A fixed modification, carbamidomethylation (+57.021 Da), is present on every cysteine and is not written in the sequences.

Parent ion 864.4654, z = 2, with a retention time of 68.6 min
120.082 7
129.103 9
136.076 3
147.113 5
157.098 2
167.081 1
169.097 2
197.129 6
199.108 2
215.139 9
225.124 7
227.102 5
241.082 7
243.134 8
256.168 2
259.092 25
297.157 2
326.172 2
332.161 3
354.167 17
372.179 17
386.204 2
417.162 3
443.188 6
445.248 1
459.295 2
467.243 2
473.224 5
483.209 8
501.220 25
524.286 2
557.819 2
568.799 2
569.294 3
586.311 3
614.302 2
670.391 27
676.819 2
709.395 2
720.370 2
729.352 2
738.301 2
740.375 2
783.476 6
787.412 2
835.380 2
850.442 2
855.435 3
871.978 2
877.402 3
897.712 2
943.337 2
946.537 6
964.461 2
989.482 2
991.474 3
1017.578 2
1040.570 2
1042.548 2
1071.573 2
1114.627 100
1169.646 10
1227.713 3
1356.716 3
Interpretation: EIEEIPAYLPNGAALK (99%)
Modified residues: none
Mass error: +1.2 ppm
Share of listed intensity explained: 76%
Protein: Lysine-specific demethylase 5B (KDM5B, Q9UGL1)
Location: 996-1011
Neutral mass: 1726.916 Da
What each peak is: 129.103: y(1)-H2O; 136.076: imm Y; 147.113: y(1); 169.097: internal PA; 215.139: a(2); 225.124: b(2)-H2O; 241.082: internal EE-H2O; 243.134: b(2); 256.168: internal AAL; 259.092: internal EE; 332.161: internal PAY; 354.167: b(3)-H2O; 372.179: b(3); 445.248: internal IPAY; 459.295: y(5); 473.224: a(4); 483.209: b(4)-H2O; 501.220: b(4); 524.286: internal PNGAAL; 557.819: y(11)++; 586.311: a(5); 614.302: b(5); 670.391: y(7); 783.476: y(8); 946.537: y(9); 1017.578: y(10); 1114.627: y(11); 1227.713: y(12)

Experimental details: The analysed material came from Homo sapiens. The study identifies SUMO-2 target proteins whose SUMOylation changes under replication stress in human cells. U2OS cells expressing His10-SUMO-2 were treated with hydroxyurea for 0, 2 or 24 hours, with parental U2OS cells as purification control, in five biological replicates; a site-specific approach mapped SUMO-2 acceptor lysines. Recorded for this sample: strain: U2OS; treatment: hydroxyurea; time: 2 h; extract: His10-SUMO-2 conjugate purification (denaturing). Proteins were cut into peptides with trypsin. The spectra were recorded with HCD fragmentation.